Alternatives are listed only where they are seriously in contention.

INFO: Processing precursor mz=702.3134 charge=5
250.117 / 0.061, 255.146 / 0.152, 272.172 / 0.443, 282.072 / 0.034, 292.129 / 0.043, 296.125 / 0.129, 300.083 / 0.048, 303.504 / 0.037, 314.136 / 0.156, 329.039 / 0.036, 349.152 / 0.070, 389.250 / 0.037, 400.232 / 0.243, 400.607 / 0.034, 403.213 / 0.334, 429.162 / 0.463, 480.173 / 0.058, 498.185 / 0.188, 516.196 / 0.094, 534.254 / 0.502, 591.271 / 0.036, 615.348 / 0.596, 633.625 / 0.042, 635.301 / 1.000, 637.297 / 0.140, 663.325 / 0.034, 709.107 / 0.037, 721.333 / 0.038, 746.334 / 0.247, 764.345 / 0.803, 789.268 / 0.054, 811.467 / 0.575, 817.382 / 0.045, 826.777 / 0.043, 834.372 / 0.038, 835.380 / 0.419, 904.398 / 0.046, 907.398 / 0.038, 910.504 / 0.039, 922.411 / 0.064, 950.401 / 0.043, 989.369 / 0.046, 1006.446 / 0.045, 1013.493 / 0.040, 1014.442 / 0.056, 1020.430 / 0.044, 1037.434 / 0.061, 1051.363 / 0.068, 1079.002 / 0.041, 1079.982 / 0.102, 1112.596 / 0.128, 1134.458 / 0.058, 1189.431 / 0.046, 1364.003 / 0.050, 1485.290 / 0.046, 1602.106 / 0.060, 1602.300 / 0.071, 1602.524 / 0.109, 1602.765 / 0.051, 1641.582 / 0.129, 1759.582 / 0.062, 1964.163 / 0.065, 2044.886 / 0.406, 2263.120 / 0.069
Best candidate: FSNYSNSVHQQHHVYSEIPTDDSAETMMPR, good, 90%
Molecular formula: C149H219N43O52S2 | Precursor error: +1.4 ppm | Bond coverage: 10 of 29 | Residues whose order the peaks leave open: F1-N3, Y4-E17, I18-D21, P29-R30
Marked peaks: 255.15 (y2-NH3); 272.17 (y2); 296.13 (int PTD-H2O); 314.14 (int PTD); 349.15 (b3); 403.21 (y3); 429.16 (int PTDD); 516.20 (int PTDDS); 534.25 (y4); 635.30 (y5); 746.33 (y6-H2O); 764.35 (y6); 835.38 (y7); 904.40 (y8-H2O); 922.41 (y8); 1014.44 (b17-NH3²⁺); 1037.43 (y9); 1134.46 (y10-H2O); 2044.89 (b17)

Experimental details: Organism(s): Schistosoma mansoni. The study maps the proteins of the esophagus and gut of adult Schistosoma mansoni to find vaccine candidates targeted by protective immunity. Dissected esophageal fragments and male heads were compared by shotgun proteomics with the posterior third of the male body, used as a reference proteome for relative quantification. Conditions of this sample: material: esophageal fragment; time: adult, 45 days after mouse infection. The peptides result from digestion with trypsin.